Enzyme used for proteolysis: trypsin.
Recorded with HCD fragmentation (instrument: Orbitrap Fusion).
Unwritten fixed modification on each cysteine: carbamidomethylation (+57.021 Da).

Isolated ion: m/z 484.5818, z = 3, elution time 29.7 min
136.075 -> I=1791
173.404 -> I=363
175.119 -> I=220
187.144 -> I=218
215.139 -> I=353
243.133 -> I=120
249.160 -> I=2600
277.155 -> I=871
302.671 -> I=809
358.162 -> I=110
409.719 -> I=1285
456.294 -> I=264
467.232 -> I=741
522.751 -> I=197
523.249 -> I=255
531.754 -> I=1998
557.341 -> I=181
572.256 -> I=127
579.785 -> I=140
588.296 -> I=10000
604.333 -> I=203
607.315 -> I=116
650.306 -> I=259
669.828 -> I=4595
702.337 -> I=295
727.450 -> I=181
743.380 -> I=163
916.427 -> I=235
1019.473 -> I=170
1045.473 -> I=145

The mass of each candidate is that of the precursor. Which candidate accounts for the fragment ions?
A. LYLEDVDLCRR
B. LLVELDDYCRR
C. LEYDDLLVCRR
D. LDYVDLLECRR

Choice A (LYLEDVDLCRR). A count of matched b and y ions gives 9 for A, 2 for B, 3 for C and 2 for D.

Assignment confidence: firm
Fragment ions: 588.296: y9++, 669.828: y10++, 249.160: a2, 531.754: y8++, 136.075: Y immonium, 409.719: y6++, 277.155: b2, 302.671: y4++, 467.232: y7++, 215.139: internal LE-CO, 702.337: y5-NH3, 523.249: y8-H2O++ 13C, 916.427: y7-NH3, 175.119: y1, 604.333: y4, 522.751: y8-H2O++, 1045.473: y8-NH3, 579.785: y9-NH3++, 243.133: internal LE, 358.162: internal LED